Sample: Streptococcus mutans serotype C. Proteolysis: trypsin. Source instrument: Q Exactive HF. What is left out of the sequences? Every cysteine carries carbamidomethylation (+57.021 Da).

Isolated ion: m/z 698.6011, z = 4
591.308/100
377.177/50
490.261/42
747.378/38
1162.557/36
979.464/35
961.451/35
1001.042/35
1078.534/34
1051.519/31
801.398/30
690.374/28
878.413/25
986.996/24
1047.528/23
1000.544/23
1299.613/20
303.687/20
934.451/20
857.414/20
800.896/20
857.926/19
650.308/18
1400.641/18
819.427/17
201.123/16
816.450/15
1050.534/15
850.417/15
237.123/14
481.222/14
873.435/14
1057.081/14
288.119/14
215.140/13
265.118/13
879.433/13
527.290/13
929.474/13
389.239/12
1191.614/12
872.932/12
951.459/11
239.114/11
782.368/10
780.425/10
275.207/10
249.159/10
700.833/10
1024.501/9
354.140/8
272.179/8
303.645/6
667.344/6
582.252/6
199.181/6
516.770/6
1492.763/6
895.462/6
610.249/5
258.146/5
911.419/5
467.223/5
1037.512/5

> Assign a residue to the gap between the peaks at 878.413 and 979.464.
Difference 101.051, in line with threonine (T) (residue mass 101.048).

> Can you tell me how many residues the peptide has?
24 residues in total.

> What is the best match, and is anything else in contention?
- IREQYGMTVISITHDLDEVTLSDR | 0.99

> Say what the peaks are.
internal TV 201.123; internal IT 215.140; y4-17^2 237.123; internal TH 239.114; internal THD 354.140; y3 377.177; internal ITHD 467.223; y4 490.261; b4 527.290; y5 591.308; y11^2 650.308; y6 690.374; y12^2 700.833; b6 747.378; y14^2 800.896; y7-18 801.398; y7 819.427; a7 850.417; b15^2 872.932; b15^2 13C 873.435; b7 878.413; b16^2 929.474; y8 934.451; b8-18 961.451; b8 979.464; b17^2 986.996; y9 1047.528; a9 1050.534; b18^2 1051.519; b9 1078.534; y10 1162.557; b10 1191.614; y11 1299.613; y12 1400.641; b13 1492.763